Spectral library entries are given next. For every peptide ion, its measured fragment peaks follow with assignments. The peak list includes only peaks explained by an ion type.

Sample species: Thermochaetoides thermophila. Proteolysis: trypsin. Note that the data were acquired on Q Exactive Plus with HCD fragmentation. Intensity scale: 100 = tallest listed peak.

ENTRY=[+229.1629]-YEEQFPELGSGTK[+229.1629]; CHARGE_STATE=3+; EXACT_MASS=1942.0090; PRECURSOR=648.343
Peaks
120.080 = 34 = imm F | 199.107 = 15 = int(PE-CO)
227.102 = 38 = int(PE) | 230.169 = 13 = tag ion
245.128 = 3 = int(FP) | 302.186 = 5 = y4-H2O²⁺
330.697 = 4 = y5-H2O²⁺ | 340.185 = 9 = int(PEL)
374.170 = 4 = int(FPE) | 376.274 = 30 = y1
393.232 = 5 = b1 | 397.206 = 3 = int(PELG)
477.322 = 12 = y2 | 500.287 = 3 = y8-H2O²⁺
509.291 = 10 = y8²⁺ | 522.274 = 11 = b2
534.343 = 28 = y3 | 603.366 = 3 = y4-H2O
621.375 = 28 = y4 | 623.322 = 3 = a3
651.317 = 25 = b3 | 660.385 = 14 = y5-H2O
678.396 = 79 = y5 | 751.380 = 14 = a4
761.368 = 3 = b4-H2O | 773.470 = 6 = y6-H2O
779.375 = 100 = b4 | 791.480 = 26 = y6
898.448 = 21 = a5 | 902.512 = 6 = y7-H2O
908.431 = 4 = b5-H2O | 909.419 = 5 = b5-NH3
920.525 = 10 = y7 | 926.444 = 91 = b5
999.565 = 6 = y8-H2O | 1017.575 = 14 = y8
1124.547 = 6 = a7 | 1152.538 = 32 = b7
Confidence: almost certain

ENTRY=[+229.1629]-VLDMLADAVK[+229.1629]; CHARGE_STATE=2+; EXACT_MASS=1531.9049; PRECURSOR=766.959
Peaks
230.170 = 70 = tag ion | 301.243 = 29 = a1
329.238 = 55 = b1 | 376.275 = 67 = y1
414.328 = 5 = a2 | 442.321 = 25 = b2
475.343 = 19 = y2 | 546.380 = 90 = y3
557.348 = 100 = b3 | 661.407 = 27 = y4
688.391 = 53 = b4 | 732.447 = 46 = y5
757.953 = 15 = prec-H2O²⁺ | 773.478 = 6 = a5
801.473 = 39 = b5 | 845.529 = 25 = y6
872.507 = 21 = b6 | 976.569 = 56 = y7
987.536 = 80 = b7 | 1058.574 = 30 = b8
1091.595 = 31 = y8 | 1157.643 = 22 = b9
1204.679 = 39 = y9
Confidence: almost certain

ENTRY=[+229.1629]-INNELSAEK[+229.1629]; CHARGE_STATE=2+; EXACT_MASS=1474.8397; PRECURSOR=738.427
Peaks
230.170 = 100 = tag ion | 315.258 = 25 = a1
343.253 = 40 = b1 | 376.275 = 51 = y1
457.295 = 16 = b2 | 505.317 = 16 = y2
543.344 = 4 = a3 | 571.339 = 12 = b3
576.354 = 20 = y3 | 663.386 = 43 = y4
672.389 = 13 = a4 | 700.381 = 36 = b4
729.420 = 30 = prec-H2O²⁺ | 729.919 = 90 = prec-NH3²⁺
776.470 = 31 = y5 | 785.473 = 7 = a5
813.468 = 25 = b5 | 900.499 = 21 = b6
905.515 = 15 = y6 | 971.534 = 13 = b7
1019.553 = 19 = y7 | 1072.581 = 6 = a8
1100.578 = 33 = b8 | 1116.577 = 10 = y8-NH3
1133.597 = 59 = y8
Confidence: almost certain

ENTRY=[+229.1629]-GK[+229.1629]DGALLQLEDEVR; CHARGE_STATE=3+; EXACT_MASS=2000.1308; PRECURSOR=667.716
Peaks
175.118 = 36 = y1 | 230.169 = 45 = tag ion
274.187 = 64 = y2 | 380.241 = 100 = b3²⁺
403.229 = 40 = y3 | 408.751 = 12 = b4²⁺
444.268 = 30 = b5²⁺ | 500.812 = 54 = b6²⁺
518.256 = 14 = y4 | 557.354 = 54 = b7²⁺
621.382 = 81 = b8²⁺ | 647.299 = 15 = y5
662.046 = 19 = prec-NH3³⁺ | 677.924 = 22 = b9²⁺
742.449 = 16 = b10²⁺ | 759.472 = 10 = b3
760.380 = 29 = y6 | 799.961 = 73 = b11²⁺
864.482 = 58 = b12²⁺ | 871.418 = 12 = y7-NH3
887.527 = 8 = b5 | 888.441 = 35 = y7
914.008 = 18 = b13²⁺ | 1000.616 = 13 = b6
1001.526 = 23 = y8 | 1113.703 = 12 = b7
1114.607 = 12 = y9 | 1242.664 = 50 = y11
1357.701 = 8 = y12
Confidence: almost certain